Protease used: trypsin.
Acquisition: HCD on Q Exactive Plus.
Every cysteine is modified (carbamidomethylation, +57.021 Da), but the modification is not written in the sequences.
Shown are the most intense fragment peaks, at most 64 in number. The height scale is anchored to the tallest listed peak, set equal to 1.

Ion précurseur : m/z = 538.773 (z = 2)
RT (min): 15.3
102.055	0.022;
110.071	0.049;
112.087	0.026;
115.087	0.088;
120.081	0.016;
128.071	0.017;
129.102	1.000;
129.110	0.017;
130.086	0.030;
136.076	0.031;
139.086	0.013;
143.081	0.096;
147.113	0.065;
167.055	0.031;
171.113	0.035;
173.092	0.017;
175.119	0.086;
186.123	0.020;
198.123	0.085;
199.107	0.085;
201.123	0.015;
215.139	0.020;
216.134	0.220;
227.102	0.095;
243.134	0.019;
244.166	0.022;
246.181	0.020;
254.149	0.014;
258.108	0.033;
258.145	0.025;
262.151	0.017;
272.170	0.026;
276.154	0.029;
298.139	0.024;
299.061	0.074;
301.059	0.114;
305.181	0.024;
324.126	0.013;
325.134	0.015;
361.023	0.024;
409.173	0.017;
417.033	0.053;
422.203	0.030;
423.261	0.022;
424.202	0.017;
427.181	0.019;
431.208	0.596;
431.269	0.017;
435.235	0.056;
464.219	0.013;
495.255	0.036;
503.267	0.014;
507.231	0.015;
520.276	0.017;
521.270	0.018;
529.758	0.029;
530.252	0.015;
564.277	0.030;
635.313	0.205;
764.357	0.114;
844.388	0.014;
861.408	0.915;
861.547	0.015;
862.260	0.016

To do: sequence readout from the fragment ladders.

The precursor has m/z 538.773 and charge 2+, which gives a neutral mass of 1075.531 Da.

Start at 19.018 (water plus a proton) and follow the y series from the C-terminus:
y1 175.119: +156.101 = R
y2 272.170: +97.051 = P
y3 435.235: +163.065 = Y
y4 564.277: +129.042 = E
y5 635.313: +71.036 = A
y6 764.357: +129.044 = E
y7 861.408: +97.051 = P
Going from the last y ion to the whole peptide (MH+): 215.13 = a mass that would fit K + S

Result: <215.13>PEAEYPR, incomplete where a mass is shown.

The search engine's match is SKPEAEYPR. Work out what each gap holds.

215.13 Da is SK, whose residues add up to 215.127.
Calculated mass 1075.530 Da; observed 1075.531 Da.

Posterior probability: 0.99
Peak identities: 102.055 [imm E] | 112.087 [imm R-NH3] | 136.076 [imm Y] | 175.119 [y(1)] | 198.123 [b(2)-H2O] | 199.107 [b(2)-NH3] | 216.134 [b(2)] | 227.102 [internal PE] | 272.170 [y(2)] | 298.139 [internal PEA] | 422.203 [y(7)-H2O++] | 427.181 [internal PEAE] | 431.208 [y(7)++] | 435.235 [y(3)] | 495.255 [y(8)++] | 564.277 [y(4)] | 635.313 [y(5)] | 764.357 [y(6)] | 844.388 [y(7)-NH3] | 861.408 [y(7)]